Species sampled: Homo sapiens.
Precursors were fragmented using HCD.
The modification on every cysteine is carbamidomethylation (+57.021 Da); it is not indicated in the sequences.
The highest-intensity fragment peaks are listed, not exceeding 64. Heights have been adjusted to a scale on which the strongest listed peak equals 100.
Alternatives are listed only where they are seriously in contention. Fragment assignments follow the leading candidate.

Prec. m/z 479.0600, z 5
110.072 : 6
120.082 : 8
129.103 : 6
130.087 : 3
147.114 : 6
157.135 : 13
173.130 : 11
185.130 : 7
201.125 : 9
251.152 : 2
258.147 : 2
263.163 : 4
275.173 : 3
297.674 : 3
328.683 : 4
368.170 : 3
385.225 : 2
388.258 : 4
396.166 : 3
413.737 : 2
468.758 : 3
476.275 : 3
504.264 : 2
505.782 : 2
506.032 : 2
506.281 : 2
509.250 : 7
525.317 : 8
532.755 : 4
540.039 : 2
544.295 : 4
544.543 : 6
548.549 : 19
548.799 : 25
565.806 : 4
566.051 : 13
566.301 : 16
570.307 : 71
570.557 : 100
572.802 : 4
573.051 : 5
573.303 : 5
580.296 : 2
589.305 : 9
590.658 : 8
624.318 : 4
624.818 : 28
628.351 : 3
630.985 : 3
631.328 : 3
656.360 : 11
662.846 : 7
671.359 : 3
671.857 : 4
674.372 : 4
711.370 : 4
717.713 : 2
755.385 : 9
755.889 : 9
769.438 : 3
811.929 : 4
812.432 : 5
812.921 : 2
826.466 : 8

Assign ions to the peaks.
147.114: y1
275.173: y2
388.258: y3
525.317: y4
263.163: y4²⁺
656.360: y5
328.683: y5²⁺
769.438: y6
385.225: y6²⁺
826.466: y7
413.737: y7²⁺
671.857: y12²⁺
590.658: y16³⁺
628.351: y17³⁺
201.125: b2
258.147: b3
509.250: b5
811.929: b16²⁺
129.103: y1-H2O
130.087: y1-NH3
662.846: y12-H2O²⁺
173.130: a2
396.166: int SGNH
110.072: imm H
120.082: imm F
812.432: b16²⁺ isotope

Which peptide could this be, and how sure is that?
  LSGNHLSAIRPGSFQGLMHLQK: 0.90

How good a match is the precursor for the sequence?
Error in ppm: -0.2 (calculated m/z 479.0601).

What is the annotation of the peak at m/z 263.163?
m/z 263.163 is y4²⁺: the last 4 residues (HLQK), charge 2+.